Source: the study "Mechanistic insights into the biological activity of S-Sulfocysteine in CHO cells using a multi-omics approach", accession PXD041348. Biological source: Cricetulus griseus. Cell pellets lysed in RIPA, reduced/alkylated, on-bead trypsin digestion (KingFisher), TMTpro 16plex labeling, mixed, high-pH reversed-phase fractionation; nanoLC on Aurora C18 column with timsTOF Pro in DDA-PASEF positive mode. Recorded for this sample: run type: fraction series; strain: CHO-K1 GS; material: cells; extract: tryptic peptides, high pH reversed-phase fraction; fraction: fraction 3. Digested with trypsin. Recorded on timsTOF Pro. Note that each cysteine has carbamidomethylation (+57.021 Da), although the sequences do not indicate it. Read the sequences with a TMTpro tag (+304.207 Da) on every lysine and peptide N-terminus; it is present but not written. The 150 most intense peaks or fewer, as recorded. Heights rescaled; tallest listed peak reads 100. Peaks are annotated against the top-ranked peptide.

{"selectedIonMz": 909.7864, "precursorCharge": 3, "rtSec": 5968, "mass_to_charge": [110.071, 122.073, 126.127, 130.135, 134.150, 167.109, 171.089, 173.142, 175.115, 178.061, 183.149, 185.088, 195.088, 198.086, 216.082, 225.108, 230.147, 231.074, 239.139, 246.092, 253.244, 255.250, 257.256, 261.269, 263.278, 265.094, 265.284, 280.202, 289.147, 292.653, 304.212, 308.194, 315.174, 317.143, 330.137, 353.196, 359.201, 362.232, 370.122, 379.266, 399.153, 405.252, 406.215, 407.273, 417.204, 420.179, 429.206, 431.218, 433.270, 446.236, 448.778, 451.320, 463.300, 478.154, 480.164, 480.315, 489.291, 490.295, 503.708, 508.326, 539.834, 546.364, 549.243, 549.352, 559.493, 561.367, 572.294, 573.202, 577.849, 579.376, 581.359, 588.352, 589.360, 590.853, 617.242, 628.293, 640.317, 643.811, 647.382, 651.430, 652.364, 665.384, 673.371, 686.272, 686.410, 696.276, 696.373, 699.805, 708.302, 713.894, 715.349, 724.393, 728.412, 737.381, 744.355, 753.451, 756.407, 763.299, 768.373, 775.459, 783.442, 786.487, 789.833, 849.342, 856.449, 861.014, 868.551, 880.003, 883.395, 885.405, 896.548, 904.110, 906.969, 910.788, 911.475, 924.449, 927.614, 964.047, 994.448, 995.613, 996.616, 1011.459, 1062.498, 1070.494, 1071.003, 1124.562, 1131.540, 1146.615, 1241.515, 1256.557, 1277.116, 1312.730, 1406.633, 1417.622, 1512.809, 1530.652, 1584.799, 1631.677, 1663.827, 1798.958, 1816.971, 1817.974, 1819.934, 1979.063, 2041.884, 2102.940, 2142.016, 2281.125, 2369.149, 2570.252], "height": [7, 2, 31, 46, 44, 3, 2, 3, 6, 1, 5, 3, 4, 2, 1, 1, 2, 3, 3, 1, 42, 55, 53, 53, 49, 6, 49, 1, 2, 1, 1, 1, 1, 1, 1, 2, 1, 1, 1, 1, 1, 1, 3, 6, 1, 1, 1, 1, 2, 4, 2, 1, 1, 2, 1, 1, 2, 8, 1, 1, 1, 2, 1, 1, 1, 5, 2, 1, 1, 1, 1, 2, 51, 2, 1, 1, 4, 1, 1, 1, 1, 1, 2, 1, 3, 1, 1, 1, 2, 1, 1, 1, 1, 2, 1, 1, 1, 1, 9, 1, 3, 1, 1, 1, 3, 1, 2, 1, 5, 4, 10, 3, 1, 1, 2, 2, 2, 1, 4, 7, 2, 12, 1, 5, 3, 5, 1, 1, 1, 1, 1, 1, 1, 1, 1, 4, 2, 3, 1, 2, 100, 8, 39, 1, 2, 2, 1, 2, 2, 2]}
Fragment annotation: 175.115: y1+, 359.201: y3+, 446.236: y4+, 640.317: y6+, 768.373: y7+, 883.395: y8+, 1011.459: y9+, 1124.562: y10+, 628.293: y11++, 708.302: y12++, 1530.652: y13+, 1631.677: y14+, 362.232: b1+, 490.295: b2+, 589.360: b3+, 686.410: b4+, 896.548: b6+, 995.613: b7+, 1312.730: b10+, 2369.149: b19+, 1277.116: b21++, 429.206: y4-NH3+, 994.448: y9-NH3+, 699.805: y12-NH3++, 561.367: a3+, 868.551: a6+, 904.110: precursor-NH3+++, 308.194: int. PPL, 110.071: imm(H), 126.127: tag reporter, 130.135: tag reporter, 134.150: tag reporter, 996.616: b7+ isotope
Candidate: GQVPPLVTTDCMIQDQGHSSPR - 98%
PTMs: only the fixed ones
Elemental formula: C108[13C]7H188N32[15N]2O38S2
Precursor mass error: -2.5 ppm
Intensity explained: 32%
Observed mass: 2726.337 Da
Order not fixed by the main ion series: P5-L6, G17-H18, S20-P21